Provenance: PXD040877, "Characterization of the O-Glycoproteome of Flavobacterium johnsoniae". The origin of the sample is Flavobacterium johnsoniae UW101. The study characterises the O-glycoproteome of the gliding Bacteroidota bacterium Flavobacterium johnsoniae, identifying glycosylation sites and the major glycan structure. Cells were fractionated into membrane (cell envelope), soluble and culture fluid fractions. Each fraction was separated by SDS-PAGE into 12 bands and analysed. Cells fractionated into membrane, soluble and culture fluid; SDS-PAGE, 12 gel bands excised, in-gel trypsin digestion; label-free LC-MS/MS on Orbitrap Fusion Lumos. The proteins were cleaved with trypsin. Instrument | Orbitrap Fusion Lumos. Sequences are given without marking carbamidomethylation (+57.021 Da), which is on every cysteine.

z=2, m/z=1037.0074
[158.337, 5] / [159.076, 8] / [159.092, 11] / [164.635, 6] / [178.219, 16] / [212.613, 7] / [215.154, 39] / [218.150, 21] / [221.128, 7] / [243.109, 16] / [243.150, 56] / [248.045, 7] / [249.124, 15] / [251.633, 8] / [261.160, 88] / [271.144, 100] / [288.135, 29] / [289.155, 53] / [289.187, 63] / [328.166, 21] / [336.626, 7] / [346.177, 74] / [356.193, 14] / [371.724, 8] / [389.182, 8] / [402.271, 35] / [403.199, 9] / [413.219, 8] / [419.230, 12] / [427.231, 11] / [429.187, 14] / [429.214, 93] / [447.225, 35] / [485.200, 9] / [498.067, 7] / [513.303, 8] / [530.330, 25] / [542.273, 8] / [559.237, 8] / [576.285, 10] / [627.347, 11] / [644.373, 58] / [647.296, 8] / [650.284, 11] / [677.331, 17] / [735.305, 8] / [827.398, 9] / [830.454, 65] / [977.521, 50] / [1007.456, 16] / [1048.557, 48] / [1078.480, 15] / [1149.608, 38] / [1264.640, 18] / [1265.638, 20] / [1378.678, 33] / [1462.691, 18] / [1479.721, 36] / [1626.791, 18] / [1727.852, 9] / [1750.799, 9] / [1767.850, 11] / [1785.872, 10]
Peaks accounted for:
- 218.150: y(2)
- 289.187: y(3)
- 402.271: y(4)
- 530.330: y(5)
- 644.373: y(6)
- 830.454: y(7)
- 977.521: y(8)
- 1048.557: y(9)
- 1149.608: y(10)
- 1264.640: y(11)
- 1378.678: y(12)
- 1479.721: y(13)
- 1626.791: y(14)
- 1727.852: y(15)
- 289.155: b(2)
- 346.177: b(3)
- 447.225: b(4)
- 513.303: y(5)-NH3
- 627.347: y(6)-NH3
- 1462.691: y(13)-NH3
- 1767.850: y(16)-NH3
- 271.144: b(2)-H2O
- 328.166: b(3)-H2O
- 429.214: b(4)-H2O
- 576.285: b(5)-H2O
- 677.331: b(6)-H2O
- 1007.456: b(9)-H2O
- 1078.480: b(10)-H2O
- 261.160: a(2)
- 419.230: a(4)
- 159.076: int(GT)
- 221.128: int(TF-CO)
- 243.109: int(NQ)
- 249.124: int(TF)
- 356.193: int(NQI)
- 427.231: int(NQIA)
- 429.187: int(WNQ)
- 542.273: int(WNQI)
- 159.092: Imm-W
- 1265.638: y(11) isotope
Peptide: [Acetyl]-VFGTFTNDTAFWNQIAAK
Confidence in the match: 80%
Alternatives: another sequence or form [20%]